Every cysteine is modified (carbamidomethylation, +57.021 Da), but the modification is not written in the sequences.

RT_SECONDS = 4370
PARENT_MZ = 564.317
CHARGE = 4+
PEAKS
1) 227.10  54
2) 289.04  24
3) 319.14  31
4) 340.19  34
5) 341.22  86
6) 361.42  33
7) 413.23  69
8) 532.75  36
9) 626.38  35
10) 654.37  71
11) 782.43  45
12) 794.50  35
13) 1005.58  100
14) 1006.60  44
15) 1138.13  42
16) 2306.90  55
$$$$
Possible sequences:
- RQQLQQPEIQPNAAHLALAK (prob. 90%)
PTMs: none | Monoisotopic mass: 2253.2342 Da | Intensity explained: 56% | Cleavages seen: 5 of 19
Fragment annotation:
1005.58 y10+
654.37 b5+
413.23 b3+
227.10 int PE
782.43 b6+
794.50 y8+
626.38 a5+
340.19 int PEI

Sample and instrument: Species: Salmonella enterica subsp. enterica serovar Typhimurium str. 14028S. The study examines how Salmonella Typhimurium adapts its proteome to growth outside the host, combining nutrient-rich (LB) or minimal (PCN) medium with growth temperatures from 8 °C to 37 °C. Whole-cell lysates of wild-type cultures at late-log phase were analysed by label-free quantification, with three biological replicates per condition. Each lower temperature was compared with 37 °C in the same medium. Conditions of this sample: strain: 14028s (NCTC 12023); genotype: wild type; material: whole cell lysate; treatment: growth temperature 20 °C; medium: LB medium. The peptides result from digestion with trypsin. MS used: Q Exactive.